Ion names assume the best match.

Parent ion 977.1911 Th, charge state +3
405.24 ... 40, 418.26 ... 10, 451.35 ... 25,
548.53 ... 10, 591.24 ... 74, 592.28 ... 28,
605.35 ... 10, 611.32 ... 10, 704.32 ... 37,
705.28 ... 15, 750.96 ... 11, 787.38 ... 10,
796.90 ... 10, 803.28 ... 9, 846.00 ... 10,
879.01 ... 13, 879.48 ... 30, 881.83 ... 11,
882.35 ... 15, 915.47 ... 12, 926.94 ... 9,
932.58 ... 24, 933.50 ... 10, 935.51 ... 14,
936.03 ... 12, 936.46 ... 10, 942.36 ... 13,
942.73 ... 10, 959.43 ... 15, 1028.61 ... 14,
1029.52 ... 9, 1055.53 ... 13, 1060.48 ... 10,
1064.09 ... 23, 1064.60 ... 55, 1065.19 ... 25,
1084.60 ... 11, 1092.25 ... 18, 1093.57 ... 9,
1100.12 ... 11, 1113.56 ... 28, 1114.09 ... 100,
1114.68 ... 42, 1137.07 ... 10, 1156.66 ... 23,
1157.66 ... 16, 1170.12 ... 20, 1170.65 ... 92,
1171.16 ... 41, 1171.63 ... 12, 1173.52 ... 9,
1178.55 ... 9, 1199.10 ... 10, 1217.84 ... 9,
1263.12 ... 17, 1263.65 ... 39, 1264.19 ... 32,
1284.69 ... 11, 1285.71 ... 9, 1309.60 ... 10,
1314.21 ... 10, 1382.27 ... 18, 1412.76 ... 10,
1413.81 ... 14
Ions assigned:
1114.09	b17^2
591.24	y5
405.24	y3
1263.65	b20^2
704.32	y6
592.28	y5 13C
932.58	y8
1064.09	b16^2
1156.66	b8
1170.12	b18^2
1157.66	b8 13C
705.28	y6 13C
935.51	b14^2
1028.61	b7
915.47	b6 or y8-NH3
1284.69	b9
1199.10	b19^2
418.26	b1
787.38	b5
1060.48	y9
1412.76	b10
933.50	y8 13C
1285.71	b9 13C
1029.52	b7 13C
1173.52	y10
803.28	y7
Best hit: (+304.21)-LGALQQLQQQSQELQEVLGETER - very high
PTMs: a TMTpro tag on the N-terminus; Chemical formula: C118[13C]7H210N34[15N]2O44; Bond coverage: 14 of 22; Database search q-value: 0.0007; Protein: V-type proton ATPase 116 kDa subunit a 3 (TCIRG1, Q13488); Position in protein: 254-276; Species: Homo sapiens; Measured neutral mass: 2928.551 Da

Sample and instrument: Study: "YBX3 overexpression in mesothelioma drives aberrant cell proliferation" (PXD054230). The sample under study is from Homo sapiens. OOPS (AGPC phase partition) interfaces and inputs solubilised in RapiGest, reduced, alkylated, trypsin digested, TMTpro labelled, high-pH reverse-phase fractionated; nano-LC C18 on Orbitrap Eclipse, DDA with TMT MS2/MS3. Experimental condition: material: cultured cells; mixed conditions: mesothelioma patient-derived cell lines 7T, 8T, 13T and healthy primary control cells. Protease used: trypsin. Frag. method: CID. Expect fragment mass errors of up to 0.5 m/z.